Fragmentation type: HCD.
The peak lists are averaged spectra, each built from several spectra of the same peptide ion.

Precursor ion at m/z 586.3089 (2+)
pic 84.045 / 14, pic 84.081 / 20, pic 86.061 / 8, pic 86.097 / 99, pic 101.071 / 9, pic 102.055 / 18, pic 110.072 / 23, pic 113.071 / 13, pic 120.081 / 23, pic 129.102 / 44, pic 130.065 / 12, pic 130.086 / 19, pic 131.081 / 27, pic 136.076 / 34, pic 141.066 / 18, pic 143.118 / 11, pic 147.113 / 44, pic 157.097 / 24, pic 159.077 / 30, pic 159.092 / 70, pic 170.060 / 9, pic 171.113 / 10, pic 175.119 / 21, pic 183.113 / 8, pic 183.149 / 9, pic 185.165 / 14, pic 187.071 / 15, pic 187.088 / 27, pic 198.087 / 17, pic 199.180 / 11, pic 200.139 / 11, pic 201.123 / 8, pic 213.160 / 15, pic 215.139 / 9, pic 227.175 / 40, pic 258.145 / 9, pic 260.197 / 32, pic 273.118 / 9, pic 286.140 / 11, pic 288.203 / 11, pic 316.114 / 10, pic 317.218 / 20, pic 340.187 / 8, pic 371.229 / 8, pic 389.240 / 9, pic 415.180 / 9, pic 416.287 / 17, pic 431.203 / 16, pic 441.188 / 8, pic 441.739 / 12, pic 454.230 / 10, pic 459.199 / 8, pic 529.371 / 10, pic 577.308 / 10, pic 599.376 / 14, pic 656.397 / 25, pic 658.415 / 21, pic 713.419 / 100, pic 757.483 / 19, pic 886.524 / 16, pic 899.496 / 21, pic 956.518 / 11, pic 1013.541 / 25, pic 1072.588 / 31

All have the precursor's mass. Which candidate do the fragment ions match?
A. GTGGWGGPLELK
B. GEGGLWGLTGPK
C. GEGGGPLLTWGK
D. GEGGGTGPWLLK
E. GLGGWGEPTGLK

Candidate A.

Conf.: confident
Explained peaks: 147.113 y1 | 260.197 y2 | 389.240 y3 | 599.376 y5 | 656.397 y6 | 713.419 y7 | 899.496 y8 | 956.518 y9 | 1013.541 y10 | 159.077 b2 | 273.118 b4 | 459.199 b5 | 129.102 y1-H2O | 130.086 y1-NH3 | 371.229 y3-H2O | 441.739 y8-NH3²⁺ | 141.066 b2-H2O | 198.087 b3-H2O | 441.188 b5-H2O | 131.081 a2 | 431.203 a5 | 577.308 precursor-H2O²⁺ | 340.187 internal-PLE | 84.045 imm E-H2O | 84.081 imm K-NH3 | 86.097 imm L/I | 102.055 imm E | 159.092 imm W